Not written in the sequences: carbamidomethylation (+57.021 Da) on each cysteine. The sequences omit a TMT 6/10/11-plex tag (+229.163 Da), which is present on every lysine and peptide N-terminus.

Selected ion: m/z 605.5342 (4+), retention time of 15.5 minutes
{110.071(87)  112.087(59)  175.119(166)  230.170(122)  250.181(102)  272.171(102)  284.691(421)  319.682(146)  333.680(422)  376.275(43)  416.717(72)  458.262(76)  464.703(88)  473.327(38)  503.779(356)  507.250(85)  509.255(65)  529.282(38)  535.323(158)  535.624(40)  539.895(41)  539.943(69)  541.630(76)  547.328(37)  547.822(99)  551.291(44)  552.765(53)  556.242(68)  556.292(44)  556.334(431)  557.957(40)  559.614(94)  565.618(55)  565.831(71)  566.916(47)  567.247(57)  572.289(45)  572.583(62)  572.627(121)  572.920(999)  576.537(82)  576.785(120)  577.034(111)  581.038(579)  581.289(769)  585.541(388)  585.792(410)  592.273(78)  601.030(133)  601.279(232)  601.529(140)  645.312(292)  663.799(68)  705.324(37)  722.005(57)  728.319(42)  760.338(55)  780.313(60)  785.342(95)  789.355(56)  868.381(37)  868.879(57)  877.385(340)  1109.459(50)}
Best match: LRS[+79.9663]PSNESAHRDDGPQGMR - almost certain, 98%
PTMs: phosphorylation on S3; Calculated monoisotopic mass: 2418.1063 Da; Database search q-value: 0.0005; Order taken from the database: L1-R2, P4-S5, S8-D12, G14-G17
Peak identities:
{110.071(87)(immonium H)  112.087(59)(immonium R-NH3)  175.119(166)(y(1)+)  230.170(122)(cleaved tag)  250.181(102)(b(2)++)  272.171(102)(?)  284.691(421)(b(3)-H3PO4++)  319.682(146)(?)  333.680(422)(b(3)++)  376.275(43)(?)  416.717(72)(b(5)-H2O++)  458.262(76)(?)  464.703(88)(?)  473.327(38)(?)  503.779(356)(?)  507.250(85)(?)  509.255(65)(?)  529.282(38)(?)  535.323(158)(?)  535.624(40)(?)  539.895(41)(?)  539.943(69)(?)  541.630(76)(?)  547.328(37)(?)  547.822(99)(?)  551.291(44)(?)  552.765(53)(?)  556.242(68)(?)  556.292(44)(?)  556.334(431)(?)  557.957(40)(?)  559.614(94)(?)  565.618(55)(?)  565.831(71)(?)  566.916(47)(?)  567.247(57)(?)  572.289(45)(?)  572.583(62)(?)  572.627(121)(?)  572.920(999)(?)  576.537(82)(?)  576.785(120)(?)  577.034(111)(?)  581.038(579)(precursor-H3PO4++++)  581.289(769)(precursor-H3PO4++++ iso1)  585.541(388)(?)  585.792(410)(?)  592.273(78)(b(13)+++)  601.030(133)(precursor-H2O++++)  601.279(232)(precursor-NH3++++)  601.529(140)(precursor-NH3++++ iso1)  645.312(292)(y(6)+)  663.799(68)(y(12)++)  705.324(37)(b(17)+++)  722.005(57)(?)  728.319(42)(y(13)++)  760.338(55)(y(7)+)  780.313(60)(?)  785.342(95)(y(14)++)  789.355(56)(?)  868.381(37)(y(16)-H2O++)  868.879(57)(y(16)-NH3++)  877.385(340)(y(16)++)  1109.459(50)(?)}

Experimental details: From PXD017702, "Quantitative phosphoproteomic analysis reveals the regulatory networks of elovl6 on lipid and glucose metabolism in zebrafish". The biological material was derived from Danio rerio. Sample details: material: liver; extract: IMAC phosphopeptide enrichment; tmt mix: wild type and elovl6 knockout livers. The digestion used trypsin. Instrument: Q Exactive Plus (fragmentation by HCD).